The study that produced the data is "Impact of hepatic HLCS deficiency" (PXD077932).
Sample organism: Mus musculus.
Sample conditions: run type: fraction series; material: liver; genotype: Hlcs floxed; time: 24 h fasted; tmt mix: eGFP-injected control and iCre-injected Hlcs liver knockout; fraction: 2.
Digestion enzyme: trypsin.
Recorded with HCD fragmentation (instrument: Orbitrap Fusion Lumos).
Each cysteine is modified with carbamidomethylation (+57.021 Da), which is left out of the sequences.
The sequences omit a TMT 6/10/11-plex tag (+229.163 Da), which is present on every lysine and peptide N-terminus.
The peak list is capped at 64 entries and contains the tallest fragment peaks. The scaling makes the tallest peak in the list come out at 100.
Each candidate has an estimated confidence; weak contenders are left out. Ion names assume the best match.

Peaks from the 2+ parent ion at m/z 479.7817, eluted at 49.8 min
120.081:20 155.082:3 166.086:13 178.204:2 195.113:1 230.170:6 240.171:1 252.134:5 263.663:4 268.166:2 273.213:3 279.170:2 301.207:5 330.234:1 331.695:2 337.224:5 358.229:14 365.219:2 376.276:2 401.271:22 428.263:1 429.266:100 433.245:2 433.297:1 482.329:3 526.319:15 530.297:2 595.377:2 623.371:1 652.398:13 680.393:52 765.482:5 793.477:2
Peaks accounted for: imm F at 120.08, internal PG at 155.08, y1 at 166.09, internal PP at 195.11, tag ion at 230.17, internal PPG at 252.13, internal PGL at 268.17, a1 at 273.21, y2 at 279.17, b1 at 301.21, a2 at 330.23, b2 at 358.23, internal PPGL at 365.22, a3 at 401.27, b3 at 429.27, y4 at 433.25, b4 at 526.32, y5 at 530.30, a5 at 595.38, b5 at 623.37, a6 at 652.40, b6 at 680.39, a7 at 765.48, b7 at 793.48
Potential peptides:
  AGAPPGLF (prob. 99%)
PTMs: only the fixed ones
Chemical formula: C43[13C]4H72N9[15N]O11
Intensity explained: 93%
Bond coverage: 7 of 7
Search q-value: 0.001
Protein match: 4-trimethylaminobutyraldehyde dehydrogenase (Aldh9a1, Q9JLJ2)
Neutral mass: 957.549 Da
Residues the ladder does not order: none